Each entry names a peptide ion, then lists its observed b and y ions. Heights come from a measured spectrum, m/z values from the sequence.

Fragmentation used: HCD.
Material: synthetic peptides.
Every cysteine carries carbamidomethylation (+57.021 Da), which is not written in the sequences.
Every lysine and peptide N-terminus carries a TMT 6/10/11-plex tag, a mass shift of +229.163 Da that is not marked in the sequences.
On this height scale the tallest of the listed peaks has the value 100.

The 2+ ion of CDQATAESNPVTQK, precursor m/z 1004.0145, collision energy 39
376.276;61.0 y1
390.201;27.0 b1
504.334;39.0 y2
505.228;100.0 b2
605.382;67.0 y3
633.286;45.0 b3
704.323;39.0 b4
704.450;5.0 y4
801.503;66.0 y5
805.371;31.0 b5
876.408;22.0 b6
915.546;10.0 y6
1002.578;13.0 y7
1005.451;26.0 b7
1092.483;12.0 b8
1131.621;7.0 y8
1202.658;5.0 y9
1206.526;29.0 b9
1303.706;5.0 y10
1402.647;4.0 b11
1502.801;2.0 y12

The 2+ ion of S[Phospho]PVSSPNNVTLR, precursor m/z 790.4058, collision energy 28
175.119;18.0 y1
288.203;3.0 y2
389.251;4.0 y3
397.169;100.0 b1
488.319;3.0 y4
593.290;11.0 b3
813.458;16.0 y7
900.490;12.0 y8
987.522;15.0 y9
1086.590;2.0 y10
1092.492;2.0 b8
1183.643;82.0 y11
1191.561;2.0 b9

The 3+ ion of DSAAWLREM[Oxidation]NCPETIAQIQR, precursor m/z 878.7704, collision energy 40
175.119;100.0 y1
303.178;15.0 y2
345.197;89.0 b1
416.262;11.0 y3
432.229;18.0 b2
503.266;39.0 b3
515.288;16.0 b7 2+
544.320;8.0 y4
574.303;89.0 b4
615.357;21.0 y5
728.441;14.0 y6
760.383;47.0 b5
790.363;7.0 b11 2+
829.489;33.0 y7
873.467;22.0 b6
903.411;5.0 b13 2+
953.935;5.0 b14 2+
958.532;8.0 y8
1055.584;38.0 y9
1215.615;8.0 y10
1329.658;7.0 y11

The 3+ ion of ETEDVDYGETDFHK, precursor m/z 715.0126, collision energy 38
257.171;61.0 y2 2+
330.705;19.0 y3 2+
359.213;18.0 b1
376.276;100.0 y1
388.219;7.0 y4 2+
438.742;11.0 y5 2+
460.260;9.0 b2
503.264;2.0 y6 2+
513.335;62.0 y2
531.775;4.0 y7 2+
589.303;16.0 b3
613.306;4.0 y8 2+
660.403;27.0 y3
704.330;81.0 b4
775.430;19.0 y4
803.398;16.0 b5
876.478;11.0 y5
918.425;90.0 b6
1005.520;2.0 y6
1062.542;7.0 y7
1081.489;9.0 b7
1138.510;12.0 b8
1225.605;2.0 y8
1267.553;6.0 b9
1340.632;1.0 y9
1483.627;6.0 b11

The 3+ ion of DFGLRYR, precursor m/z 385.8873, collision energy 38
175.119;42.0 y1
247.645;3.0 y3 2+
304.187;4.0 y4 2+
332.698;10.0 y5 2+
338.182;33.0 y2
345.197;87.0 b1
406.232;100.0 y6 2+
409.740;8.0 b5 2+
492.266;21.0 b2
494.283;1.0 y3
549.287;32.0 b3
662.371;3.0 b4
664.389;1.0 y5

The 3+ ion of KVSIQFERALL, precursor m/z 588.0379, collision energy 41
132.102;11.0 y1
245.186;9.0 y2
294.218;35.0 b1 2+
343.752;19.0 b2 2+
387.268;78.0 b3 2+
443.810;37.0 b4 2+
472.324;18.0 y4
507.839;100.0 b5 2+
581.373;28.0 b6 2+
587.428;59.0 b1
601.367;5.0 y5
645.895;33.0 b7 2+
723.945;6.0 b8 2+
748.435;24.0 y6
773.529;7.0 b3
876.494;16.0 y7
886.613;4.0 b4
989.578;10.0 y8
1014.671;6.0 b5
1076.610;18.0 y9
1175.678;17.0 y10
1446.883;4.0 b8

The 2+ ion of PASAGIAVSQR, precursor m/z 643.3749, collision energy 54
175.119;100.0 y1
303.178;14.0 y2
327.223;4.0 b1
390.210;11.0 y3
398.260;30.0 b2
485.292;37.0 b3
489.278;5.0 y4
556.329;29.0 b4
560.315;4.0 y5
613.351;92.0 b5
673.399;2.0 y6
726.435;20.0 b6
730.421;2.0 y7
797.472;7.0 b7
801.458;2.0 y8
888.490;2.0 y9
959.527;1.0 y10

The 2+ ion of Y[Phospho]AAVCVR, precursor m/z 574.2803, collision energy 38
175.119;100.0 y1
274.187;15.0 y2
434.218;25.0 y3
473.200;16.0 b1
533.286;9.0 y4
544.237;16.0 b2
604.324;10.0 y5
615.274;54.0 b3
675.361;18.0 y6
714.343;68.0 b4
874.373;31.0 b5
973.442;13.0 b6

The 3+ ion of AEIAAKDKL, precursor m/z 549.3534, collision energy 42
132.102;3.0 y1
301.207;55.0 b1
430.250;99.0 b2
481.326;7.0 y4 2+
489.360;100.0 y2
516.845;13.0 y5 2+
521.837;12.0 b6 2+
543.334;47.0 b3
552.363;24.0 y6 2+
579.350;55.0 b7 2+
604.387;21.0 y3
608.905;21.0 y7 2+
614.371;34.0 b4
673.426;16.0 y8 2+
685.408;18.0 b5
961.645;2.0 y4
1032.682;4.0 y5
1103.719;7.0 y6
1157.693;1.0 b7

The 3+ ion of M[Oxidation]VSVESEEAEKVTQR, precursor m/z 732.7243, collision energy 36
175.119;100.0 y1
303.178;10.0 y2
377.206;27.5 b1
404.225;20.0 y3
430.779;45.0 y5 2+
476.274;10.0 b2
495.301;10.0 y6 2+
503.294;17.5 y4
530.819;67.5 y7 2+
563.306;12.5 b3
595.341;45.0 y8 2+
659.862;17.5 y9 2+
662.374;17.5 b4
703.378;67.5 y10 2+
767.899;15.0 y11 2+
791.417;17.5 b5
817.433;32.5 y12 2+
847.440;15.0 b11 2+
860.552;12.5 y5
860.949;47.5 y13 2+
878.449;10.0 b6
910.484;60.0 y14 2+
1007.492;10.0 b7
1011.527;15.0 b14 2+
1060.631;22.5 y7
1136.534;12.5 b8
1189.674;12.5 y8
1318.716;7.5 y9
1405.748;17.5 y10
1534.791;12.5 y11

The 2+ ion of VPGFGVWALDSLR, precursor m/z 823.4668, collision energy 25
175.119;4.0 y1
329.239;100.0 b1
375.235;20.0 y3
630.381;2.0 b4
659.351;15.0 y12 2+
674.383;1.0 y6
786.471;2.0 b6
1016.552;1.0 y9
1271.699;3.0 b10
1317.695;19.0 y12

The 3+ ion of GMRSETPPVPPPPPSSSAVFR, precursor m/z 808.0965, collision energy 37
175.119;30.6 y1
287.192;7.1 b1
287.670;5.1 b3 2+
322.187;6.1 y2
331.186;2.0 b4 2+
395.708;20.4 b5 2+
418.232;7.1 b2
421.256;4.1 y3
425.725;26.5 y8 2+
446.231;18.4 b6 2+
474.251;89.8 y9 2+
492.293;6.1 y4
494.758;29.6 b7 2+
522.777;30.6 y10 2+
543.284;59.2 b8 2+
571.304;18.4 y11 2+
574.333;8.2 b3
579.325;19.4 y5
592.818;30.6 b9 2+
619.830;5.1 y12 2+
641.345;12.2 b10 2+
661.365;5.1 b4
666.357;15.3 y6
689.871;3.1 b11 2+
753.389;26.5 y7
790.408;25.5 b5
850.442;88.8 y8
891.456;15.3 b6
947.495;87.7 y9
988.508;2.0 b7
1001.517;4.1 b18 2+
1044.547;100.0 y10
1068.549;2.0 y20 2+
1085.561;11.2 b8
1124.585;11.2 b20 2+
1141.600;55.1 y11
1184.630;22.4 b9
1238.653;28.6 y12

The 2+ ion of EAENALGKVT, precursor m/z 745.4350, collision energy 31
120.066;2.0 y1
359.213;26.0 b1
430.250;9.0 b2
559.292;23.0 b3
576.392;6.0 y3
633.413;24.0 y4
636.372;70.0 b8 2+
673.335;20.0 b4
685.906;100.0 b9 2+
744.373;28.0 b5
746.497;21.0 y5
817.534;11.0 y6
857.457;25.0 b6
914.478;6.0 b7
931.577;18.0 y7
1060.620;11.0 y8
1131.657;22.0 y9

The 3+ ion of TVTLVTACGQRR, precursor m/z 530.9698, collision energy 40
175.119;52.0 y1
258.654;5.0 y4 2+
331.218;17.0 b1
338.669;4.0 y5 2+
374.188;5.0 y6 2+
424.711;5.0 y7 2+
430.286;24.0 b2
474.246;4.0 y8 2+
516.300;12.0 y4
530.788;7.0 y9 2+
531.334;100.0 b3
581.311;8.0 y10 2+
630.846;8.0 y11 2+
644.418;68.0 b4
676.331;5.0 y5
708.895;7.0 b11 2+
743.486;17.0 b5
747.368;5.0 y6
844.534;4.0 b6
848.416;9.0 y7
915.571;2.0 b7
947.484;4.0 y8
1060.568;3.0 y9
1161.616;2.0 y10
1260.682;1.0 y11